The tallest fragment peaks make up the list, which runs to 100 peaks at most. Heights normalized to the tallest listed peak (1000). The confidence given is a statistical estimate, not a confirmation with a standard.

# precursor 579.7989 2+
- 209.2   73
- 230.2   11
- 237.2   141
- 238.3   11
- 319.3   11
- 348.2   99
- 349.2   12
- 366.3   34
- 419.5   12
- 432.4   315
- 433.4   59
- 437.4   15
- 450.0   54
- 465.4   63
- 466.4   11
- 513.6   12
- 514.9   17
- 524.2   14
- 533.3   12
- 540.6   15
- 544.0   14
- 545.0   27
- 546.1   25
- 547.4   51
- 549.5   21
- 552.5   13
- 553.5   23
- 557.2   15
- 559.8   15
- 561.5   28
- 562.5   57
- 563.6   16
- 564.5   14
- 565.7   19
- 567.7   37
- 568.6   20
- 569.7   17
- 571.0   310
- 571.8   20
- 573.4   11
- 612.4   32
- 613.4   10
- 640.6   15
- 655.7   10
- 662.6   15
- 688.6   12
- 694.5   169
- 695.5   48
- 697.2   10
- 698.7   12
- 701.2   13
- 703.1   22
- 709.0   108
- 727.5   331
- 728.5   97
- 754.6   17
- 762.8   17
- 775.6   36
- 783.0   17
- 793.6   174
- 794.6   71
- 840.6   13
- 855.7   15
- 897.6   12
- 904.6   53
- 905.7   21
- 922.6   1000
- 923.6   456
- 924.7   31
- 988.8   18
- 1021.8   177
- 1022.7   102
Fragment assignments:
ion	m/z
a2	209.2
b2	237.2
b3-H2O	348.2
b3	366.3
y4	432.4
y4 isotope	433.4
b4	465.4
b4 isotope	466.4
y5	547.4
p-H2O^2	571.0
b5	612.4
b5 isotope	613.4
y6	694.5
y6 isotope	695.5
b6	727.5
b6 isotope	728.5
y7-H2O	775.6
y7	793.6
y7 isotope	794.6
y8-H2O	904.6
y8	922.6
y8 isotope	923.6
y9	1021.8
y9 isotope	1022.7
Ranking:
1. HVEVFDLGSR (confidence 99%)
Modified residues: none | Backbone bonds with an ion: 6 of 9 | Observed mass: 1157.583 Da | Stretches of unproven order: L7-R10

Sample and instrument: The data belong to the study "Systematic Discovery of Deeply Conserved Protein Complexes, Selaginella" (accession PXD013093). The sample was taken from Selaginella moellendorffii. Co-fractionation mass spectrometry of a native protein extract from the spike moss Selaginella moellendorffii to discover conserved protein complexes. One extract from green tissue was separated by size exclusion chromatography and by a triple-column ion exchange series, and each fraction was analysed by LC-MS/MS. Experimental condition: run type: fraction series; material: green tissue; extract: native protein extract, size exclusion chromatography; fraction: SEC fraction 26. Protein digestion was performed with trypsin. The instrument used was Orbitrap Fusion Lumos. Fragment m/z values are accurate only to about 0.5.